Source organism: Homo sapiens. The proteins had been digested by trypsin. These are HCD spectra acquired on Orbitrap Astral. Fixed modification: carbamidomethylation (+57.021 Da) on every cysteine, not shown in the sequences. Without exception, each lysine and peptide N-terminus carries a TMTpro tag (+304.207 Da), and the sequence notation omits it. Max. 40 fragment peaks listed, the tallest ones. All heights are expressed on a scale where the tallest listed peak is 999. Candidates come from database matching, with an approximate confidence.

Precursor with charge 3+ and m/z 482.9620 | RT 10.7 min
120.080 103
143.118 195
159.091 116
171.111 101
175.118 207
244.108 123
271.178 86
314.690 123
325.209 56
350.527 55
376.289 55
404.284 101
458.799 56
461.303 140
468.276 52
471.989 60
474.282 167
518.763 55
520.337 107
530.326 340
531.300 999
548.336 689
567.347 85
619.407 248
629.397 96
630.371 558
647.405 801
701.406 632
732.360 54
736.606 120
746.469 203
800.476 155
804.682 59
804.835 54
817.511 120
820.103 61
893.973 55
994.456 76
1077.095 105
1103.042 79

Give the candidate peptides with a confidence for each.
VGSVVAVGWIR (high)

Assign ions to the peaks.
mz,ion
143.118,int(VA-28)
159.091,imm. W
171.111,int(VA)
175.118,y1
244.108,int(GW)
271.178,y2-17
376.289,a1
404.284,b1
461.303,b2
474.282,y3
520.337,a3
530.326,b3-18
531.300,y4
548.336,b3
619.407,a4
629.397,b4-18
630.371,y5
647.405,b4
701.406,y6
746.469,b5
800.476,y7
817.511,b6

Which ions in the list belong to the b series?
b1, b2, b3, b4, b5 and b6.

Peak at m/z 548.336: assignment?
Peak m/z 548.336 -> b3: the first 3 residues (VGS), charge 1+.

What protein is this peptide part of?
Sodium-dependent phosphate transporter 2 (SLC20A2, Q08357), residues 599 to 609.